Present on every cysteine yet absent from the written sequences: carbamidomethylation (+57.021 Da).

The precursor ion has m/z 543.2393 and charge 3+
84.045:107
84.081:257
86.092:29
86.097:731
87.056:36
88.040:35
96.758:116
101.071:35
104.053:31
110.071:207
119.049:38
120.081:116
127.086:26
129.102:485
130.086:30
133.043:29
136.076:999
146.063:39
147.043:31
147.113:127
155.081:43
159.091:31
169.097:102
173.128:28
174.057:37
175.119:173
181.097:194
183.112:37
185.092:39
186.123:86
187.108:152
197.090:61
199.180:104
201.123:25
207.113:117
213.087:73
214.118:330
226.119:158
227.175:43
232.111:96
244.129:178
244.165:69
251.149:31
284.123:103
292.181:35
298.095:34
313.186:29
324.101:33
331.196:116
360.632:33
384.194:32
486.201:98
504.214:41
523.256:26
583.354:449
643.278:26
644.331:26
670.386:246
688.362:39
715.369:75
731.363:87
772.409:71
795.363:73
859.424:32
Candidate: YCVCHLSTGDM(+15.99)LR 90%
Modifications: oxidation on M11
Formula: C66H106N20O22S3
Monoisotopic mass: 1626.6953 Da
Precursor mass error: +0.5 ppm
Matched intensity: 33%
Neutral mass: 1626.696 Da
Order not shown by the fragments: Y1-C2, V3-C4, S7-L12
Annotation:
ion	m/z
L/I immonium	86.10
D immonium	88.04
M immonium	104.05
H immonium	110.07
C(cam) immonium	133.04
Y immonium	136.08
y1	175.12
b2	324.10
b5 2+	360.63
y9 2+	523.26
y6-CH4SO	644.33
y7-CH4SO	731.36
y7	795.36

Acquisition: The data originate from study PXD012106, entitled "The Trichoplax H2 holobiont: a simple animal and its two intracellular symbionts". Biological source: Trichoplax sp. H2. The sample: material: whole animals. The enzyme used for digestion was trypsin. The instrument was Q Exactive, and the fragmentation method was HCD.